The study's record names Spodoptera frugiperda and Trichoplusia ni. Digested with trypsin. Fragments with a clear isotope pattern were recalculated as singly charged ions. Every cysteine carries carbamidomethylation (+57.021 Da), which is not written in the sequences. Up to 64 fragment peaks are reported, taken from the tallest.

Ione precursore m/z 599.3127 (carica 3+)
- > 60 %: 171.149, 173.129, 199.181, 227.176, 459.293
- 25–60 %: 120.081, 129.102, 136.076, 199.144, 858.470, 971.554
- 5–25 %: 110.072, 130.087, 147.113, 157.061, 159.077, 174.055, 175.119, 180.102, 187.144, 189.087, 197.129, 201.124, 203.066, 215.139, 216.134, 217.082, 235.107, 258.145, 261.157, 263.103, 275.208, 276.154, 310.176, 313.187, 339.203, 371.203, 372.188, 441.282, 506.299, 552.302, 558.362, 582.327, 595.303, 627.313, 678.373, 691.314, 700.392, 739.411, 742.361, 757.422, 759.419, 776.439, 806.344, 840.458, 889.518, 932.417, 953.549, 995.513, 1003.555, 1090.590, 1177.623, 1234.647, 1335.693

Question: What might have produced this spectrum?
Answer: VVFDTGSSNLW(diox)VPSKK (prob. 0.90)

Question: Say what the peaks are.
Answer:
120.081: imm(F)
129.102: y1-H2O
130.087: y1-NH3
147.113: y1
171.149: a2
199.144: b2
275.208: y2
313.187: internal PSK
441.282: y4-H2O
459.293: y4
558.362: y5
776.439: y6
889.518: y7
1003.555: y8
1090.590: y9
1177.623: y10
1234.647: y11
1335.693: y12

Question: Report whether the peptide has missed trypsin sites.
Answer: 1 missed, following K15.